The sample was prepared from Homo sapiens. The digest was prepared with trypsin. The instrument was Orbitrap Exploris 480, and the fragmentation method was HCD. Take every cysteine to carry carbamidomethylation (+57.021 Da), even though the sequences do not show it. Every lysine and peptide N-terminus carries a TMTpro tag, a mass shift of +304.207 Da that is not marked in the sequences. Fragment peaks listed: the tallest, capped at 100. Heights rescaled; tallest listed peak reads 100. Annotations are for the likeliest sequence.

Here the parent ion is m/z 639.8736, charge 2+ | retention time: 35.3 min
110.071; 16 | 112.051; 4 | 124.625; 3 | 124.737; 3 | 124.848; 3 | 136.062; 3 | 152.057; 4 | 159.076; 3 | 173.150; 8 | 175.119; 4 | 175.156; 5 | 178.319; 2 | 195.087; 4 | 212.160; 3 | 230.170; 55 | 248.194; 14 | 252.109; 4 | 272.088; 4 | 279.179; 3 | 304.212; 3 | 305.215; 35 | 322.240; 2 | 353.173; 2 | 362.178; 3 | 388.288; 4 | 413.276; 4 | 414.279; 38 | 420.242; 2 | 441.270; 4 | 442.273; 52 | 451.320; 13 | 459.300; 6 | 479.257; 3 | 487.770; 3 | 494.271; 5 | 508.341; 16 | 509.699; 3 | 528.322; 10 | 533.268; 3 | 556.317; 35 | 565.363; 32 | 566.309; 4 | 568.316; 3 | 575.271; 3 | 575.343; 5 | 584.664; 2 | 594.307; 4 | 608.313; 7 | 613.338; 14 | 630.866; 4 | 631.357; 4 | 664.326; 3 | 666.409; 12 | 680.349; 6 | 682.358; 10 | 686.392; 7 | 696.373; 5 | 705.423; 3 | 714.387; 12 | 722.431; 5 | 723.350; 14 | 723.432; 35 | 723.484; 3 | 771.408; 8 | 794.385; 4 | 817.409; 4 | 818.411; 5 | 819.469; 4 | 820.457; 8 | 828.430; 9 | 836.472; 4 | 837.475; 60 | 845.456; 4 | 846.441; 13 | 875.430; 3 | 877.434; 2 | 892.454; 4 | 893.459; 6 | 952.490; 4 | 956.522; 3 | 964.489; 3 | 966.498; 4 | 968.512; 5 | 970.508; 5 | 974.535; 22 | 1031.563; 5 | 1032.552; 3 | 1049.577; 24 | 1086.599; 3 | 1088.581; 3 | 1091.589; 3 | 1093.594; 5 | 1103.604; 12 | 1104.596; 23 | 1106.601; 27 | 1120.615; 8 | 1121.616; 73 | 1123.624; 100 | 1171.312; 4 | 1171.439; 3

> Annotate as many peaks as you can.
y1: 451.320
y2: 508.341
y3: 565.363
y4: 666.409
y5: 723.432
y6: 837.475
b1: 442.273
b2: 556.317
b3: 613.338
b4: 714.387
b5: 771.408
b6: 828.430
y5-H2O: 705.423
y6-H2O: 819.469
b4-H2O: 696.373
a1: 414.279
a2: 528.322
a4: 686.392
precursor-H2O^2+: 630.866
precursor-NH3^2+: 631.357
immonium H: 110.071
tag ion: 305.215

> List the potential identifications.
HNGTGGK
ID confidence: firm
Could also be: none found